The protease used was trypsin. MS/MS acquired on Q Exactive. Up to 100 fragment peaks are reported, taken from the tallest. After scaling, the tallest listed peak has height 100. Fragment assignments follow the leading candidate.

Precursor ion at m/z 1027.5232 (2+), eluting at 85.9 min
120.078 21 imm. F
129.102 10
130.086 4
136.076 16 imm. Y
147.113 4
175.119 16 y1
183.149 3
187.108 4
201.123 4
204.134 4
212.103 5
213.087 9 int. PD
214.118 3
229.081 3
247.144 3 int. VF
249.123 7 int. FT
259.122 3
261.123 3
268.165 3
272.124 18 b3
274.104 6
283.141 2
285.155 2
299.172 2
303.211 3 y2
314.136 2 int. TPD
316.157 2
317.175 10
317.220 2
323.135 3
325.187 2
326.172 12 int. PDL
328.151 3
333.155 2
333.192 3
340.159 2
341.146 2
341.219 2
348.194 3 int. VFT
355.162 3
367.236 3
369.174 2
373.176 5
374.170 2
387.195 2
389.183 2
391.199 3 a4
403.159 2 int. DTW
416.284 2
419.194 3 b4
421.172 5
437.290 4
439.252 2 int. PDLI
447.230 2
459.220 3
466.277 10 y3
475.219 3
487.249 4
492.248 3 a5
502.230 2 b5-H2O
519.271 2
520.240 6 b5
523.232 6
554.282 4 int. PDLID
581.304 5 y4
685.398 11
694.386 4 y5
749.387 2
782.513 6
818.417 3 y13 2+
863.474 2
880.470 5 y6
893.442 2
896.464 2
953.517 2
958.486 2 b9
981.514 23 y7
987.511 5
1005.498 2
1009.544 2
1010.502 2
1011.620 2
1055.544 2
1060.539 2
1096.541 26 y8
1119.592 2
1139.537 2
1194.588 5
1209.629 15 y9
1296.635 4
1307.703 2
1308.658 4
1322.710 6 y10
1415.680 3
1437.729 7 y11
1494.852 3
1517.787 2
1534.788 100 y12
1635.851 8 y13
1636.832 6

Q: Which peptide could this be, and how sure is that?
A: GDVFTPDLIDTWIDYKR
How sure: secure
Close rivals: -

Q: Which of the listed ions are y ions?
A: y1, y2, y3, y4, y5, y6, y7, y8, y9, y10, y11, y12 and y13.